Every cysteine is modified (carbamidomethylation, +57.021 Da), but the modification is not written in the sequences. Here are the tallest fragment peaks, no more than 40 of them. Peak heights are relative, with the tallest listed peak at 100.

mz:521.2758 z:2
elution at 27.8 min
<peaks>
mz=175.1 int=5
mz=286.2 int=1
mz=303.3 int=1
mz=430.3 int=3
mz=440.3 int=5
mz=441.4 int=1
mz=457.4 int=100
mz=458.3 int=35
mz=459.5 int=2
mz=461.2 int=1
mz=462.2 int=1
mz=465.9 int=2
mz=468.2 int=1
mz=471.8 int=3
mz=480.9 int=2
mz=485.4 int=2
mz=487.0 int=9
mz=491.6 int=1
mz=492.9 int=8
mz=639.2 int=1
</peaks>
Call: DAAAAGGAKPGR [low]
Annotated peaks:
<peaks>
mz=175.1 int=5 [y(1)]
mz=286.2 int=1 [?]
mz=303.3 int=1 [?]
mz=430.3 int=3 [?]
mz=440.3 int=5 [?]
mz=441.4 int=1 [?]
mz=457.4 int=100 [y(4) or b(6)]
mz=458.3 int=35 [?]
mz=459.5 int=2 [?]
mz=461.2 int=1 [?]
mz=462.2 int=1 [?]
mz=465.9 int=2 [?]
mz=468.2 int=1 [?]
mz=471.8 int=3 [?]
mz=480.9 int=2 [?]
mz=485.4 int=2 [?]
mz=487.0 int=9 [?]
mz=491.6 int=1 [?]
mz=492.9 int=8 [?]
mz=639.2 int=1 [?]
</peaks>

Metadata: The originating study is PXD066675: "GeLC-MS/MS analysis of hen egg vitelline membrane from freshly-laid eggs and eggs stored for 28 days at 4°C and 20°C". Derived from Gallus gallus. Sample conditions: strain: Lohmann Tradition laying hens; material: egg vitelline membrane; time: 0 days (freshly laid); treatment: none (freshly laid). Protease: trypsin. Source instrument: LTQ Orbitrap Velos. Low-resolution MS/MS; allow 0.5 m/z on fragment masses.